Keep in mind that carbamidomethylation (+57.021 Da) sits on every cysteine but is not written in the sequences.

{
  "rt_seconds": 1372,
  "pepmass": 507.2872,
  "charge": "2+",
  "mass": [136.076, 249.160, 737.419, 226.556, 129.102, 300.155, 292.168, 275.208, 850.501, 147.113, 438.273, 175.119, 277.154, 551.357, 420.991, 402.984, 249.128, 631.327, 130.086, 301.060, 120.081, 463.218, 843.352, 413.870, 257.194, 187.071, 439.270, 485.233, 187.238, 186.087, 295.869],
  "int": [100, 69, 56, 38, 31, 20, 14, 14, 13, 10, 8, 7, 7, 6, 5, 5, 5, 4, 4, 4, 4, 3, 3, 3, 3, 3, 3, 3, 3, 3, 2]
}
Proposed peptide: YIGELYKK - 0.99
Mods: none
Elemental formula: C49H76N10O13
Share of listed intensity explained: 79%
Neutral mass: 1012.560 Da
Peaks accounted for:
* 147.113 = y1
* 275.208 = y2
* 438.273 = y3
* 551.357 = y4
* 737.419 = y6
* 850.501 = y7
* 277.154 = b2
* 463.218 = b4
* 129.102 = y1-H2O
* 130.086 = y1-NH3
* 249.160 = a2
* 187.071 = int GE
* 292.168 = int YK
* 300.155 = int IGE
* 136.076 = immonium Y

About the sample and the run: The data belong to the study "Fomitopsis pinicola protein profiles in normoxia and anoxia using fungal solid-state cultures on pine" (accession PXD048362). The sample comes from Fomitopsis pinicola. Proteins run briefly into SDS-PAGE, excised as a single band, trypsin digested; peptides analysed by LC-MS/MS on an Orbitrap (Q-Exactive HF / Exploris 480). Proteins were proteolysed with trypsin. Spectrometer: Orbitrap Exploris 480.